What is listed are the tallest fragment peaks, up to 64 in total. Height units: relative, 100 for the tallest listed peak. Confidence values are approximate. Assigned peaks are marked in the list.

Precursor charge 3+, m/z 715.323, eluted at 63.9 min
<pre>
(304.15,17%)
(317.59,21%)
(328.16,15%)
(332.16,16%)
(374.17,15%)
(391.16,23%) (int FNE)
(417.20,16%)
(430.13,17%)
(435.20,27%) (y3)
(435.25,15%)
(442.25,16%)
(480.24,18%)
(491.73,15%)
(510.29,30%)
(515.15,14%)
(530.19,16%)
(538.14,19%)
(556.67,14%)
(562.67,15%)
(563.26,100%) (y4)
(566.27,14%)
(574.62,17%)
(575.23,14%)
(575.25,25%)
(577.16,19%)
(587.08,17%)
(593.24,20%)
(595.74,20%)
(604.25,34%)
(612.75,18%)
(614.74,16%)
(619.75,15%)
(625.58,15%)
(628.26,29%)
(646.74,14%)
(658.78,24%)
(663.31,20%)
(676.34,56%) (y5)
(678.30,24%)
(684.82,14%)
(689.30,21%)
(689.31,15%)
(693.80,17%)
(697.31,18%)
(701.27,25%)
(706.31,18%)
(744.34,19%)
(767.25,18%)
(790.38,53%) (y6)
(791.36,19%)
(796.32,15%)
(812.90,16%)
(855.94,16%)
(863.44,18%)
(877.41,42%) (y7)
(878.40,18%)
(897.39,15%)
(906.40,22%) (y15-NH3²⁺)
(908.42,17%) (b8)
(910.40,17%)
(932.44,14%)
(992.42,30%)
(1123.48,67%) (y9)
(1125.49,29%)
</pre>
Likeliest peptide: AMLTTFNEIDMSNIQEMR
How sure: highly likely, 90%
Modified residues: none
Elemental formula: C89H146N24O31S3
Monoisotopic mass: 2142.9748 Da
Intensity explained: 29%
Specificity: one end was not made by the enzyme
Stretches of unproven order: A1-E8, D10-M11, E16-R18

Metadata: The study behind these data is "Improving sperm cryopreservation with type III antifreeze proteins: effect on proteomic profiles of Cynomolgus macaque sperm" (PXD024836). Experimental condition: organism: Macaca fascicularis; material: sperm. Proteolysis: trypsin. Data acquired on timsTOF Pro.